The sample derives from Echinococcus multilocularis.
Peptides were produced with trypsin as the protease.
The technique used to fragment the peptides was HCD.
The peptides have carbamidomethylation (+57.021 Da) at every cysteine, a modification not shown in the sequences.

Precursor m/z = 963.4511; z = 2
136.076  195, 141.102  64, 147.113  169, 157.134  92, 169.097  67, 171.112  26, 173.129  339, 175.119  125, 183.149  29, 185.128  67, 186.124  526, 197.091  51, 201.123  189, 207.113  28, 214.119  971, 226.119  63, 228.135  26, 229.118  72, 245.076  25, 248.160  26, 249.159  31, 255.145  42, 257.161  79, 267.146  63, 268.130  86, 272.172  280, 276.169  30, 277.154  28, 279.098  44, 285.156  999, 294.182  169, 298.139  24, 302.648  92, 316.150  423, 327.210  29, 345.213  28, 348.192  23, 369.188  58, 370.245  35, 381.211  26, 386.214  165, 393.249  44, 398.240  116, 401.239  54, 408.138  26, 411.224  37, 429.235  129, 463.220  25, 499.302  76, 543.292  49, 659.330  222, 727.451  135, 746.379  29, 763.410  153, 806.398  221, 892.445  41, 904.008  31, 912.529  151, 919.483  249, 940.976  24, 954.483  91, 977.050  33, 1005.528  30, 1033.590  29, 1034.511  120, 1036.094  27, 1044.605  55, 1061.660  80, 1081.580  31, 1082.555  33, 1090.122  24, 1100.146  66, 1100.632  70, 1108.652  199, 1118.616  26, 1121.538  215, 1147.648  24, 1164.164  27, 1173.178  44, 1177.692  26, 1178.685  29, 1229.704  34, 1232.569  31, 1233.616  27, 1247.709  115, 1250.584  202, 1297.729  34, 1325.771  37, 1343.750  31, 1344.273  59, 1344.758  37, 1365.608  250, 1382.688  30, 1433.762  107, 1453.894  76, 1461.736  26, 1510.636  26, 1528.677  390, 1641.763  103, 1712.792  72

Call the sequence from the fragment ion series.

The neutral mass is 1924.888 Da for the 2+ precursor at m/z 963.4511.

y ladder, read from the C-terminal end, beginning with water plus a proton (19.018):
y1 175.119: +156.101 = R
y2 272.172: +97.053 = P
y3 386.214: +114.042 = N
y4 499.302: +113.088 = L/I
y5 659.330: +160.028 = C(+57.02)
y6 806.398: +147.068 = F
y7 919.483: +113.085 = L/I
y8 1034.511: +115.028 = D
y9 1121.538: +87.027 = S
y10 1250.584: +129.046 = E
y11 1365.608: +115.024 = D
y12 1528.677: +163.069 = Y
y13 1641.763: +113.086 = L/I
y14 1712.792: +71.029 = A
The last y ion falls 213.10 short of MH+, which corresponds to perhaps G + R, or N + V (order unknown)

From a start of one proton (1.007), the b ions read from the N-terminal end:
b2 214.119: +213.112 = perhaps G + R, or N + V (order unknown)
b3 285.156: +71.037 = A
b4 398.240: +113.084 = L/I

These steps get as far as <gap 213.112>ALYDESDLFCLNPR, leaving the gaps open. L stands for leucine or isoleucine, which have the same mass.

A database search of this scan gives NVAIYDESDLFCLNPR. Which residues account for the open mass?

NV weighs 213.111, for the gap of 213.112.
The whole peptide comes to 1924.899 Da, against 1924.888 measured.

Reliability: good
Explained peaks:
m/z 175.119: y1
m/z 272.172: y2
m/z 386.214: y3
m/z 499.302: y4
m/z 659.330: y5
m/z 806.398: y6
m/z 919.483: y7
m/z 1034.511: y8
m/z 1121.538: y9
m/z 1250.584: y10
m/z 1365.608: y11
m/z 1528.677: y12
m/z 1641.763: y13
m/z 1712.792: y14
m/z 214.119: b2
m/z 285.156: b3
m/z 398.240: b4
m/z 255.145: y2-NH3
m/z 369.188: y3-NH3
m/z 1232.569: y10-H2O
m/z 197.091: b2-NH3
m/z 267.146: b3-H2O
m/z 268.130: b3-NH3
m/z 381.211: b4-NH3
m/z 543.292: b5-H2O
m/z 186.124: a2
m/z 257.161: a3
m/z 370.245: a4
m/z 157.134: int. AI-CO
m/z 171.112: int. VA
m/z 185.128: int. AI
m/z 201.123: int. DL-CO
m/z 228.135: int. LN
m/z 229.118: int. DL
m/z 245.076: int. DE
m/z 249.159: int. IY-CO
m/z 277.154: int. IY
m/z 279.098: int. YD
m/z 298.139: int. SDL-H2O
m/z 316.150: int. SDL
m/z 348.192: int. AIY
m/z 408.138: int. YDE
m/z 463.220: int. AIYD
m/z 136.076: imm. Y